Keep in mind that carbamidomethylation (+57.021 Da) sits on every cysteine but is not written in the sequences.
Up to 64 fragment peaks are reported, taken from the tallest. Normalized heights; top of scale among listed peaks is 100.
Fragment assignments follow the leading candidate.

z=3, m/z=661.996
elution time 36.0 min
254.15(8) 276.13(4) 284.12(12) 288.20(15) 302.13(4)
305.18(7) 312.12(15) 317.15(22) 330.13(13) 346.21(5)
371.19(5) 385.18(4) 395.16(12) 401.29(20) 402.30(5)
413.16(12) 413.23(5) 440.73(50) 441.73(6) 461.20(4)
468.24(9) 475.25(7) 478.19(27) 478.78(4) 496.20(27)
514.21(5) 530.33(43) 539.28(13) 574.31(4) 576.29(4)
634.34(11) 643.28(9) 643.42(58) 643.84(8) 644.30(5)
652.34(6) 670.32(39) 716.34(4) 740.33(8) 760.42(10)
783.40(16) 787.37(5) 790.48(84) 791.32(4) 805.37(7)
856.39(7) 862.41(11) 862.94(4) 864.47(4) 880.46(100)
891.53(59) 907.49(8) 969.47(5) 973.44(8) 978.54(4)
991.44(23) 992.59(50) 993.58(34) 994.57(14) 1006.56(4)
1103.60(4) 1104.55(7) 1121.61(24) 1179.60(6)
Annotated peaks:
305.18  y3 +SAK
539.28  y5 +AY
670.32  y6 +M
783.40  y7 +I
880.46  y8 +P
440.73  y8 2+
1179.60  y11 +GEL
371.19  b4
805.37  b8
991.44  b10 +GE
856.39  y16-NH3 2+
787.37  b8-H2O
973.44  b10-H2O
576.29  internal PIMAY
Best candidate: AALDETGFGELPIMAYSAK
Confidence in the match: 99%
Monoisotopic mass: 1982.9659 Da
Matched intensity: 28%
Bonds covered: 8 of 18
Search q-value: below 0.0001
From protein: Delta-aminolevulinic acid dehydratase (hemB, Q1D4Z5)
Location: 190-208
Organism: Myxococcus xanthus
Looks chimeric with: EAETTFLELLR, charge 2, m/z 661.36; its peaks: y2 288.20, b3 330.13, y3 401.29, y4 530.33, y5 643.42, y6 790.48, y7 891.53

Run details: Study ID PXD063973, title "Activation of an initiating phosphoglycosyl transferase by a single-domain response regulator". Sample from Myxococcus xanthus DK 1622. Sample conditions: strain: DK1622 background; material: cells. The proteins had been digested by trypsin. Which instrument and fragmentation? Orbitrap Exploris 480 and HCD.